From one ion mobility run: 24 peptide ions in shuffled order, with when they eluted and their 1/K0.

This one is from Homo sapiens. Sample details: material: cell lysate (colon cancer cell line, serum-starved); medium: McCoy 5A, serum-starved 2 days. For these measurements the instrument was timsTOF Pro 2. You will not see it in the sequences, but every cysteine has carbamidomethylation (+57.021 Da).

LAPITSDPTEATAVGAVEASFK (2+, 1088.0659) RT 42.6 min; 1/K0 = 1.227
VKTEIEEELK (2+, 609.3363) RT 16.1 min; 1/K0 = 0.962
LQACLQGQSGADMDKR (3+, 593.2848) RT 15.1 min; 1/K0 = 0.906
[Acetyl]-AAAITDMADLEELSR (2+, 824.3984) RT 50.2 min; 1/K0 = 1.129
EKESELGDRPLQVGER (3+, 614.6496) RT 15.9 min; 1/K0 = 0.845
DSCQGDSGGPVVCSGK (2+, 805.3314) RT 11.3 min; 1/K0 = 1.013
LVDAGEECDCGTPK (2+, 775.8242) RT 13.9 min; 1/K0 = 1.006
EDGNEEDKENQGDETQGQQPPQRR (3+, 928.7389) RT 6.5 min; 1/K0 = 0.960
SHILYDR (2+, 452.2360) RT 8.8 min; 1/K0 = 0.826
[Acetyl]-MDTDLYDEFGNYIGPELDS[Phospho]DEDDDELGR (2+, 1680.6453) RT 52.9 min; 1/K0 = 1.460
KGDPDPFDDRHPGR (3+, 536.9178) RT 9.9 min; 1/K0 = 0.754
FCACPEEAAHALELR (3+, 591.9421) RT 30.6 min; 1/K0 = 0.935
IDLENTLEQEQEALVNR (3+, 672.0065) RT 42.2 min; 1/K0 = 0.911
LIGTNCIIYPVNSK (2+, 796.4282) RT 32.4 min; 1/K0 = 1.066
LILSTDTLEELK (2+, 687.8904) RT 39.2 min; 1/K0 = 1.034
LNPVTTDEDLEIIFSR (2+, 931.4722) RT 47.4 min; 1/K0 = 1.172
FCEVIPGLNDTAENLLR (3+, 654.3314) RT 46.0 min; 1/K0 = 0.928
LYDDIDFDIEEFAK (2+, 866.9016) RT 48.0 min; 1/K0 = 1.140
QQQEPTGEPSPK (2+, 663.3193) RT 8.2 min; 1/K0 = 0.947
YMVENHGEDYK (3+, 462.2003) RT 11.2 min; 1/K0 = 0.809
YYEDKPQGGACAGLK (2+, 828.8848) RT 12.8 min; 1/K0 = 1.063
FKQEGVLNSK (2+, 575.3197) RT 10.0 min; 1/K0 = 0.931
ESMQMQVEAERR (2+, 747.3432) RT 13.7 min; 1/K0 = 1.006
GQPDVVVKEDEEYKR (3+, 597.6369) RT 13.9 min; 1/K0 = 0.874